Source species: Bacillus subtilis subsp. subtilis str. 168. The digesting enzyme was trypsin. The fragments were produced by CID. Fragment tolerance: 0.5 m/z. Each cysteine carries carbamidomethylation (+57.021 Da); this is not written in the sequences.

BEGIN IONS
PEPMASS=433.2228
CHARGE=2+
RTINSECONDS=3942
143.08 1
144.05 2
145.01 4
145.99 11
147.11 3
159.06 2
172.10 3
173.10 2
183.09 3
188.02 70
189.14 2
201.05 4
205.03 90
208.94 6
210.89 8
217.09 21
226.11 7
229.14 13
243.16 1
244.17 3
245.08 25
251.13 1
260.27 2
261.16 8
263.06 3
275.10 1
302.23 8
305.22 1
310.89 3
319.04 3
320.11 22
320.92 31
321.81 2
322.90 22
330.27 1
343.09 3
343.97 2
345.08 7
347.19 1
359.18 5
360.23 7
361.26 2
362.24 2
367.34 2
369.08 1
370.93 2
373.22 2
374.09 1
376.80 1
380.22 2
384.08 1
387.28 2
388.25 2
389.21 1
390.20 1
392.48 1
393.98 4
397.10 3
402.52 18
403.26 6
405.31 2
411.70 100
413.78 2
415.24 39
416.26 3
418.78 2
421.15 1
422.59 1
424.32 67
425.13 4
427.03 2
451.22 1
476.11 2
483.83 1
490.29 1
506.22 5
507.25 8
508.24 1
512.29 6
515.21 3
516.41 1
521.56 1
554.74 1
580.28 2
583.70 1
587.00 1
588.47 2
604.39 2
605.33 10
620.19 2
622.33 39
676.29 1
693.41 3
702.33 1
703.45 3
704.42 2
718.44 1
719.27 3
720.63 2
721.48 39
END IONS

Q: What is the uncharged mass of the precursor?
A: 864.431 Da = 2 × (m/z − 1.00728).

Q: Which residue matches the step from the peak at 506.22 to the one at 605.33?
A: The difference is 99.11, which corresponds to valine (V), residue mass 99.07.

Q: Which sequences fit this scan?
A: [+43.0058]-TVDFVNK, 0.85

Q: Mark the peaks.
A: 145.01 [b1+], 147.11 [y1+], 226.11 [b2-H2O+], 261.16 [y2+], 359.18 [b3+], 360.23 [y3+], 361.26 [y3+ iso1], 424.32 [prec-H2O++], 506.22 [b4+], 507.25 [y4+], 508.24 [y4+ iso1], 604.39 [y5-H2O+], 605.33 [b5+], 622.33 [y5+], 703.45 [y6-H2O+], 719.27 [b6+], 721.48 [y6+]